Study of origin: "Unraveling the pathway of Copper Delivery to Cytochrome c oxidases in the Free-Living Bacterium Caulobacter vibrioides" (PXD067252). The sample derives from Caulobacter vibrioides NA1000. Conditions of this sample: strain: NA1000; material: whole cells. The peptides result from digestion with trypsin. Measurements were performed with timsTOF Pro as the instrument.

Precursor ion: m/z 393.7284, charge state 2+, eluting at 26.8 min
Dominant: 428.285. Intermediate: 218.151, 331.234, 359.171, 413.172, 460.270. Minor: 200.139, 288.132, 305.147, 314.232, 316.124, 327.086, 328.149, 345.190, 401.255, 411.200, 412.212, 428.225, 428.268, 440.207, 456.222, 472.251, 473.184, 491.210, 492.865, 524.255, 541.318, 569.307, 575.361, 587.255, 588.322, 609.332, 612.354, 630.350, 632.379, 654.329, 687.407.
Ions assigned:
mz,ion
428.285,y4
359.171,b4
218.151,y2
331.234,y3
632.379,y6
569.307,b6
575.361,y5
200.139,y2-H2O
288.132,int T[Dehydrated]GF
456.222,b5
Call: AT[Dehydrated]GFPIAK [90%]
Modifications: dehydration on T2 | Chemical formula: C38H59N9O9 | Error: -1.7 ppm | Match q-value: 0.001 | Protein's organism: Caulobacter vibrioides | Order not fixed by the main ion series: A1-T2, A7-K8